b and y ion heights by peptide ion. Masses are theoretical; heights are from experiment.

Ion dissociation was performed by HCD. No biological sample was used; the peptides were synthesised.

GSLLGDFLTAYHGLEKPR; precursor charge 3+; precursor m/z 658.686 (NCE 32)
145.061:13 b2
175.119:33 y1
258.145:184 b3
272.172:91 y2
371.229:32 b4
400.267:73 y3
418.741:57 y7^2
500.272:45 y8^2
529.309:32 y4
535.791:59 y9^2
586.315:167 y10^2
642.393:30 y5
642.857:138 y11^2
699.415:226 y6
716.391:201 y12^2
773.904:135 y13^2
802.415:1000 y14^2
836.474:234 y7
858.957:360 y15^2
915.499:46 y16^2
999.537:170 y8
1070.574:153 y9
1171.622:195 y10
1284.706:17 y11
1332.658:13 b13

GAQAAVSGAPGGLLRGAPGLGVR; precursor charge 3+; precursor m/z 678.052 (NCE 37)
129.066:88 b2
175.119:128 y1
257.124:188 b3
328.162:126 b4
331.209:18 y3
399.199:117 b5
498.267:21 b6
583.362:13 y12^2
598.367:81 y6
660.399:182 y14^2
669.404:18 y7
695.917:89 y15^2
724.428:489 y16^2
726.426:73 y8
767.944:1000 y17^2
817.478:691 y18^2
852.997:467 y19^2
888.516:282 y20^2
1165.716:14 y12

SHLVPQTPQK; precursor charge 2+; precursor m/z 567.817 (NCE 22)
147.113:20 y1
225.098:562 b2
275.171:3 y2
338.182:538 b3
372.224:82 y3
437.251:667 b4
473.272:18 y4
524.301:86 y9^2
534.303:4 b5
601.330:11 y5
662.362:15 b6
698.383:1000 y6
763.410:43 b7
797.452:371 y7
910.536:509 y8
988.521:18 b9

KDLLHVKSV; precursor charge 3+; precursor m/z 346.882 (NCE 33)
118.086:571 y1
205.118:512 y2
244.129:389 b2
285.174:556 y5^2
304.182:98 b5^2
333.213:1000 y3
341.716:250 y6^2
353.716:56 b6^2
357.213:355 b3
398.258:46 y7^2
417.763:34 b7^2
432.282:339 y4
455.771:119 y8^2
569.341:377 y5
607.356:200 b5
682.425:100 y6
706.425:170 b6

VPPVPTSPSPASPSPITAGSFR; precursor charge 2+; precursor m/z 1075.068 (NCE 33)
175.119:109 y1
197.128:256 b2
294.181:496 b3
393.250:196 b4
537.278:33 y5
638.326:51 y6
644.338:72 y13^2
678.382:40 b7
736.381:86 y15^2
848.462:46 y8
878.947:259 y18^2
1025.534:1000 y21^2
1032.547:136 y10
1119.579:69 y11
1190.616:42 y12
1287.669:177 y13
1374.701:38 y14
1471.754:306 y15
1558.786:72 y16
1659.834:36 y17
1756.886:390 y18
1855.955:30 y19
1953.008:121 y20

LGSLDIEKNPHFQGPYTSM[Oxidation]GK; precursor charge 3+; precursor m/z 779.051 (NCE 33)
147.113:457 y1
171.113:525 b2
204.134:687 y2
258.145:1000 b3
351.170:131 y3
438.202:243 y4
486.256:369 b5
634.790:241 y11^2
683.316:223 y12^2
804.385:231 y14^2
856.387:524 y8
868.907:348 y15^2
925.449:339 y16^2
982.962:201 y17^2
984.445:288 y9
1131.514:232 y10
1365.626:258 y12

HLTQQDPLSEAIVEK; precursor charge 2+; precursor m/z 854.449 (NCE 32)
147.113:158 y1
251.150:1000 b2
276.155:217 y2
352.198:118 b3
375.224:300 y3
410.701:186 b7^2
467.243:109 b8^2
480.257:91 b4
488.308:101 y4
510.759:54 b9^2
559.345:135 y5
575.280:52 b10^2
608.315:117 b5
610.799:141 b11^2
667.341:24 b12^2
678.854:6 y12^2
688.388:50 y6
723.342:508 b6
775.420:108 y7
820.395:28 b7
888.504:14 y8
933.479:151 b8
985.556:430 y9
1020.511:39 b9
1100.583:112 y10
1149.553:99 b10
1220.591:331 b11
1228.642:62 y11
1333.675:159 b12
1356.701:47 y12
1432.743:88 b13
1457.748:342 y13
1561.786:45 b14
1570.832:51 y14

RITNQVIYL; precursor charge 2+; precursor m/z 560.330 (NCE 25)
132.102:44 y1
270.192:3 b2
295.165:552 y2
307.174:71 b5^2
356.709:227 b6^2
371.240:4 b3
408.249:31 y3
413.251:158 b7^2
485.283:10 b4
494.782:46 b8^2
507.318:3 y4
613.342:159 b5
712.410:388 b6
825.494:1000 b7
988.557:101 b8

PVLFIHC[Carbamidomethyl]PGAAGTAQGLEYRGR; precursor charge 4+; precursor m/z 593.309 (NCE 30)
130.085:129 y3^3
175.119:171 y1
197.128:521 b2
276.156:55 y4^2
310.213:83 b3
354.216:103 b6^2
434.231:213 b7^2
457.281:34 b4
501.927:291 y15^3
525.278:54 y9^2
555.271:148 y16^3
575.802:78 y10^2
582.305:84 b11^2
600.957:221 y17^3
604.313:260 y11^2
638.651:81 y18^3
639.831:248 y12^2
661.340:81 b13^2
675.350:204 y13^2
687.674:109 y19^3
703.860:144 y14^2
707.424:70 b6
725.369:625 y20^3
732.705:76 b21^3
752.387:1000 y15^2
758.392:186 y21^3
832.402:279 y16^2
900.932:96 y17^2

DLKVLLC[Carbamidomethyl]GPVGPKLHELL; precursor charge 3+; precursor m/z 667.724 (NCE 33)
132.102:598 y1
229.118:1000 b2
245.186:724 y2
357.213:302 b3
374.229:103 y3
376.737:32 y6^2
421.744:47 b7^2
425.263:114 y7^2
450.255:126 b8^2
453.774:128 y8^2
456.282:944 b4
511.287:249 y4
548.315:103 b10^2
551.835:151 y10^2
569.366:464 b5
580.345:203 y11^2
624.372:178 y5
660.361:404 y12^2
682.450:244 b6
716.903:237 y13^2
745.942:169 b14^2
773.445:348 y14^2
814.471:397 b15^2
822.979:294 y15^2
842.480:103 b7
849.519:286 y7
878.993:200 b16^2
887.026:181 y16^2
899.502:344 b8
906.541:387 y8
1005.609:64 y9
1102.662:136 y10
1159.683:146 y11
1319.714:68 y12

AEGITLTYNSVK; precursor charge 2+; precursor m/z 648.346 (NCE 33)
147.113:63 y1
201.087:504 b2
246.181:32 y2
258.108:773 b3
333.213:91 y3
371.193:57 b4
447.256:146 y4
463.253:2 y8^2
472.240:41 b5
585.324:7 b6
610.320:206 y5
711.367:487 y6
824.451:325 y7
925.499:1000 y8
1038.583:47 y9
1095.604:280 y10

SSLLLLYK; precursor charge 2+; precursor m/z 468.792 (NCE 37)
147.113:401 y1
175.071:275 b2
288.155:85 b3
310.176:1000 y2
401.239:28 b4
423.260:398 y3
514.324:6 b5
536.344:356 y4
649.428:326 y5
762.512:111 y6
849.544:25 y7

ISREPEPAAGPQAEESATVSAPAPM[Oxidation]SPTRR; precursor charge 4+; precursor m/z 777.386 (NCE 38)
166.114:6 y2^2
175.119:519 y1
201.123:112 b2
243.637:14 b4^2
265.164:35 y4^2
292.164:53 b5^2
308.680:18 y5^2
331.220:33 y2
356.685:81 b6^2
357.224:241 b3
396.205:33 y11^3
405.211:341 b7^2
430.724:126 y7^2
440.730:148 b8^2
466.243:33 y8^2
476.248:78 b9^2
486.267:392 b4
504.759:138 b10^2
514.769:216 y9^2
529.320:115 y4
550.287:102 y10^2
583.320:74 b5
593.803:262 y11^2
616.353:61 y5
617.315:59 b12^2
643.338:140 y12^2
652.833:81 b13^2
667.993:16 y19^3
693.862:210 y13^2
700.344:50 y20^3
712.362:1000 b6
717.355:20 b14^2
729.380:167 y14^2
763.388:11 y6
772.896:298 y15^2
809.415:65 b7
837.417:211 y16^2
860.441:23 y7
880.452:379 b8
901.939:196 y17^2
937.457:315 y18^2
951.489:489 b9
960.969:220 b19^2
1001.487:86 y19^2
1008.511:764 b10
1028.531:38 y9
1050.013:54 y20^2
1078.524:51 y21^2
1105.564:104 b11
1114.042:36 y22^2
1149.561:18 y23^2
1186.600:14 y11
1233.622:39 b12
1304.659:22 b13

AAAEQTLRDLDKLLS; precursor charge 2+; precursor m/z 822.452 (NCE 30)
143.081:77 b2
214.119:78 b3
219.134:31 y2
332.218:13 y3
343.161:75 b4
460.313:71 y4
471.220:27 b5
478.743:15 b9^2
572.267:22 b6
575.340:19 y5
592.799:48 b11^2
651.375:18 y11^2
656.846:145 b12^2
688.424:9 y6
713.388:1000 b13^2
715.896:15 y12^2
769.930:499 b14^2
786.933:12 y14^2
841.453:64 b8
956.480:95 b9
959.552:16 y8
1069.564:157 b10
1072.636:17 y9
1173.684:31 y10
1184.591:372 b11
1301.742:15 y11
1312.686:102 b12
1425.770:24 b13